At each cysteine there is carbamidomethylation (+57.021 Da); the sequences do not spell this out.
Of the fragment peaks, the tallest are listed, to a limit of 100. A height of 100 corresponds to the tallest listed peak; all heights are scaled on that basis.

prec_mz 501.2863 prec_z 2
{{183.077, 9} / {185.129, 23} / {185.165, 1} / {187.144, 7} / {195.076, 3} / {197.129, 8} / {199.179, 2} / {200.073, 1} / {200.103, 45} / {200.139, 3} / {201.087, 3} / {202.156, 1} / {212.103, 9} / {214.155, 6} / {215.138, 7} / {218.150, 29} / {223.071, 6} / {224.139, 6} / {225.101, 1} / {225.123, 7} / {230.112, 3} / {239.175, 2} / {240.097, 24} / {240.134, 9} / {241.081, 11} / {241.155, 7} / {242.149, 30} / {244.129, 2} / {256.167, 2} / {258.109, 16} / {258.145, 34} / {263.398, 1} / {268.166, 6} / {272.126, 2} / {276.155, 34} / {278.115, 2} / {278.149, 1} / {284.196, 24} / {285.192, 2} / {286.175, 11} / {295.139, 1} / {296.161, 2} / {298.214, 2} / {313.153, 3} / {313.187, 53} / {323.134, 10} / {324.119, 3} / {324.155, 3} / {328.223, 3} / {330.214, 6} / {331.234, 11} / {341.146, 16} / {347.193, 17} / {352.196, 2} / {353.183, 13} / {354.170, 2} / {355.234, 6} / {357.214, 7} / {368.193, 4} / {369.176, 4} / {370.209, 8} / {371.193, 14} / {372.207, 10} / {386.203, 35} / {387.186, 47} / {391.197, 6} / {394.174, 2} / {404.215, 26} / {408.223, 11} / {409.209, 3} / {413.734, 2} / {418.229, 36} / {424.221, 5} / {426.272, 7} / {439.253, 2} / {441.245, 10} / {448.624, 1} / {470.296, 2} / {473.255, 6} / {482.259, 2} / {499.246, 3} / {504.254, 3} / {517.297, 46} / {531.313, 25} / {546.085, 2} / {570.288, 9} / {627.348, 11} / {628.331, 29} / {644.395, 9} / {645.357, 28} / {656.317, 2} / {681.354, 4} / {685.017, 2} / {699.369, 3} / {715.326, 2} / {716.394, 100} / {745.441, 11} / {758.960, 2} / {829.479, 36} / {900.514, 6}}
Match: TAIAQLQEK
Probability correct: 0.99
Modifications: none
Molecular formula: C43H76N12O15
Theoretical neutral mass: 1000.5553 Da
Error: +2.7 ppm
Matched intensity: 59%
Bonds covered: 7 of 8
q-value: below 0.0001
Organism: Leishmania mexicana
Stretches of unproven order: E8-K9
Matched peaks:
* 185.129 = internal AI
* 200.103 = internal AQ
* 214.155 = internal QL-CO
* 242.149 = internal QL
* 256.167 = internal AIA
* 258.145 = y2-H2O
* 268.166 = b3-H2O
* 276.155 = y2
* 286.175 = b3
* 313.187 = internal IAQ
* 353.183 = internal LQE-H2O
* 357.214 = b4
* 370.209 = internal QLQ
* 371.193 = internal LQE
* 386.203 = y3-H2O
* 387.186 = y3-NH3
* 404.215 = y3
* 426.272 = internal IAQL
* 441.245 = internal AQLQ
* 517.297 = y4
* 627.348 = y5-H2O
* 628.331 = y5-NH3
* 645.357 = y5
* 699.369 = y6-NH3
* 716.394 = y6
* 829.479 = y7
* 900.514 = y8
Likely interfering peptide: EQTLIAAEK, 2+, precursor 501.78. Ions: b2 258.109, y3 347.193, y4 418.229, y5 531.313, y6 644.395, y7 745.441

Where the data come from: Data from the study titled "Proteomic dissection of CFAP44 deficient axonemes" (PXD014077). Source species: Leishmania mexicana MHOM/GT/2001/U1103. Recorded for this sample: strain: MHOM/GT/2001/U1103 Cas9 T7; material: flagellar skeletons (axonemes) of promastigotes; genotype: parental (Cas9 T7); extract: detergent- and salt-insoluble flagellar skeleton fraction. Cleavage enzyme: trypsin. Instrument = Q Exactive; fragmentation = HCD.